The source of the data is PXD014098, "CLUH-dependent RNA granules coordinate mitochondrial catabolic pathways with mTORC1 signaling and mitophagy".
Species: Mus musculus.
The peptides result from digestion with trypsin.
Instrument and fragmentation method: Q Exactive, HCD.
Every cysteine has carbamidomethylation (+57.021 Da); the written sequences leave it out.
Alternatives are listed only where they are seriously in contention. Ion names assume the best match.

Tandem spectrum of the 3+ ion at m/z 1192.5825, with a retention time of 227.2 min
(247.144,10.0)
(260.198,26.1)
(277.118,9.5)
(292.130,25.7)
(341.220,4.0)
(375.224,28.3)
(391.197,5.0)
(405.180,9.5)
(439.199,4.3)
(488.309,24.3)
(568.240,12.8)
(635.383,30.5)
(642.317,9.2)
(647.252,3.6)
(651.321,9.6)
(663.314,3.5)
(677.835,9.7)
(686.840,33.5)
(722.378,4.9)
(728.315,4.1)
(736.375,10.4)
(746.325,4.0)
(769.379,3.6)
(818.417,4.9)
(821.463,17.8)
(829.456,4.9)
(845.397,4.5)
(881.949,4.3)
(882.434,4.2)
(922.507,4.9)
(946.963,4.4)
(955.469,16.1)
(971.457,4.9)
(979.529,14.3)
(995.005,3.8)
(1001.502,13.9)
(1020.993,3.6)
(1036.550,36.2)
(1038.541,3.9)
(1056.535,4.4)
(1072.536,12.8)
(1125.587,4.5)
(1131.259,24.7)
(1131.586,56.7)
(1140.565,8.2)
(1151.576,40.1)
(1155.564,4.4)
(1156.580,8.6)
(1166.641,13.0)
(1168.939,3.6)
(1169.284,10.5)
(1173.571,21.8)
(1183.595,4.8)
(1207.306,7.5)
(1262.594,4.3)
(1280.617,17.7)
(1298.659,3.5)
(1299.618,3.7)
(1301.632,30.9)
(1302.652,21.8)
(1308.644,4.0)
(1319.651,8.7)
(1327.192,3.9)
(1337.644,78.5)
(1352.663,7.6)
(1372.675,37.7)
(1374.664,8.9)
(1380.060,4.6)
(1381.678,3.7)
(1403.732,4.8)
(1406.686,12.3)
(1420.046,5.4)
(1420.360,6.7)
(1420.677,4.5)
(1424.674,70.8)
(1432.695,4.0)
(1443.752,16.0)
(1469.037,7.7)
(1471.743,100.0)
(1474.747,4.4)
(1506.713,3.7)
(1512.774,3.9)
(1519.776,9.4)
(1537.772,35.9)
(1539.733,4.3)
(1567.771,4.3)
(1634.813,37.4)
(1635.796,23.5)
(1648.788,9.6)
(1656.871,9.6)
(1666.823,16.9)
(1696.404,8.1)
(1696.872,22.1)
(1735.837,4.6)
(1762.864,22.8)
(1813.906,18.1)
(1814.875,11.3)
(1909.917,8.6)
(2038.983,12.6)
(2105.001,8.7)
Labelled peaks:
260.198 y2 +LK
375.224 y3 +D
488.309 y4 +L
635.383 y5 +F
821.463 y6 +W
922.507 y7 +T
979.529 y8 +G
1036.550 y9 +G
1151.576 y10 +D
1280.617 y11 +E
1337.644 y12 +G
1424.674 y13 +S
1537.772 y14 +L
769.379 y14++
1666.823 y15 +E
971.457 y17++ +QF
2105.001 y18 +Y
647.252 b6
746.325 b7 +V
845.397 b8 +V
1001.502 b9 +R
1072.536 b10 +A
1173.571 b11 +T
1301.632 b12 +Q
651.321 b12++
1372.675 b13 +A
686.840 b13++
1471.743 b14 +V
736.375 b14++
1634.813 b15 +Y
1762.864 b16 +Q
881.949 b16++
1909.917 b17 +F
955.469 b17++
2038.983 b18 +E
1262.594 y11-H2O
1319.651 y12-H2O
1406.686 y13-H2O
1648.788 y15-H2O
728.315 b7-H2O
1155.564 b11-H2O
642.317 b12-H2O++
677.835 b13-H2O++
946.963 b17-NH3++
1443.752 a14
277.118 int(FE)
292.130 int(YQ)
391.197 int(VYQ)
405.180 int(QFE)
439.199 int(YQF)
568.240 int(YQFE)
Call: DSLSDEVVRATQAVYQFELSGEDGGTWFLDLK
P(correct): 0.99
Explained intensity: 70% | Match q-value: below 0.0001 | Protein match: Hydroxysteroid dehydrogenase-like protein 2 (Hsdl2, Q2TPA8) | Protein positions: 391-422 | Taxon: Mus musculus